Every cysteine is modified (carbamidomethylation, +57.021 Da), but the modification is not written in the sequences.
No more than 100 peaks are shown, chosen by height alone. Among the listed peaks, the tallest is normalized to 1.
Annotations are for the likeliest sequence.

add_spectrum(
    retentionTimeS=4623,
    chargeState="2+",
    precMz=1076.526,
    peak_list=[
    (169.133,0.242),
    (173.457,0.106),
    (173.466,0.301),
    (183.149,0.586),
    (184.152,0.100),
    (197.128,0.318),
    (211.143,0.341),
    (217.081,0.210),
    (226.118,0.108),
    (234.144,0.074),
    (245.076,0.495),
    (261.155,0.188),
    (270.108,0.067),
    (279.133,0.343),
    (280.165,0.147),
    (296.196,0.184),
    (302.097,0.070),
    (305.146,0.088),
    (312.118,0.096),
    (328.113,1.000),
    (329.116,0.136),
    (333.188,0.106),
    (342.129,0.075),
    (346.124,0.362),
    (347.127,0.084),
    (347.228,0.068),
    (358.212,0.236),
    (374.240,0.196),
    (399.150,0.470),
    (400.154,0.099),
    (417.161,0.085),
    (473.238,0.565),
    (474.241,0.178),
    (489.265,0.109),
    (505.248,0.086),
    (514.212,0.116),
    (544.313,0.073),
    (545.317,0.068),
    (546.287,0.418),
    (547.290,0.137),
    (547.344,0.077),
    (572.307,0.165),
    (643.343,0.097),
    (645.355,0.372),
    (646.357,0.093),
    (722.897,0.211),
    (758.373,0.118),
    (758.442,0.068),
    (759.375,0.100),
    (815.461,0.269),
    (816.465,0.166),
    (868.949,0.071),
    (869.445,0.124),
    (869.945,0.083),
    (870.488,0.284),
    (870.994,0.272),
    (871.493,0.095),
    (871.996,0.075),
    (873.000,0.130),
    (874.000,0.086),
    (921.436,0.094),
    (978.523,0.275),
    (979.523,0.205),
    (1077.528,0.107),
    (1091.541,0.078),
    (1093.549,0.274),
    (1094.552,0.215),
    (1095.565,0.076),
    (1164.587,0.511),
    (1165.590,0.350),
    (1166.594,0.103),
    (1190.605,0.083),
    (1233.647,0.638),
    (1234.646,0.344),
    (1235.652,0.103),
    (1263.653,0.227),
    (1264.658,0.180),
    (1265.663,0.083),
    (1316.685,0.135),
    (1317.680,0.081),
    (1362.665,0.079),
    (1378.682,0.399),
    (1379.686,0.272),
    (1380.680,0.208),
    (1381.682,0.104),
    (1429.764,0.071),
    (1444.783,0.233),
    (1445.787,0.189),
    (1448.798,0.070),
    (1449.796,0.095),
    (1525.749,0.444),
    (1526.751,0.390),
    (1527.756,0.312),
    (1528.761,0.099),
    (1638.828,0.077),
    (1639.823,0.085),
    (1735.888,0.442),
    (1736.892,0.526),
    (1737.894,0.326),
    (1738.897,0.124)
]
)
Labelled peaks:
y2 261.155
y3 374.240
y4 489.265
y5 546.287
y6 645.355
y7 758.442
y8 815.461
y9 978.523
y10 1093.549
y11 1164.587
y12 1263.653
y13 1378.682
y14 1525.749
y15 1638.828
y16 1735.888
b2 245.076
b3 346.124
b4 417.161
b5 514.212
b3-H2O 328.113
b4-H2O 399.150
a2 217.081
internal-PI-CO 183.149
internal-PI 211.143
internal-PIF 358.212
internal-PIFD 473.238
internal-PIFDV 572.307
internal-PIFDVA 643.343
internal-PI-CO M+1 184.152
b3-H2O M+1 329.116
b3 M+1 347.127
b4-H2O M+1 400.154
internal-PIFD M+1 474.241
y5 M+1 547.290
y6 M+1 646.357
y8 M+1 816.465
y9 M+1 979.523
y10 M+1 1094.552
y10 M+2 1095.565
y11 M+1 1165.590
y11 M+2 1166.594
y12 M+1 1264.658
y12 M+2 1265.663
y13 M+1 1379.686
y13 M+2 1380.680
y13 M+3 1381.682
y14 M+1 1526.751
y14 M+2 1527.756
y14 M+3 1528.761
y15 M+1 1639.823
y16 M+1 1736.892
y16 M+2 1737.894
y16 M+3 1738.897
Candidates:
1. DETAPIFDVADYGIVGDLNK	0.99
Mods: none
Molecular formula: C96H146N22O34
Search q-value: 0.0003
Residues whose order the peaks leave open: D1-E2, N19-K20

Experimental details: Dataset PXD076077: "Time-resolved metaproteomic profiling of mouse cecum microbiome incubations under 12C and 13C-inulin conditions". The enzyme used for digestion was trypsin. Fragmentation by HCD; spectra measured on Orbitrap Fusion.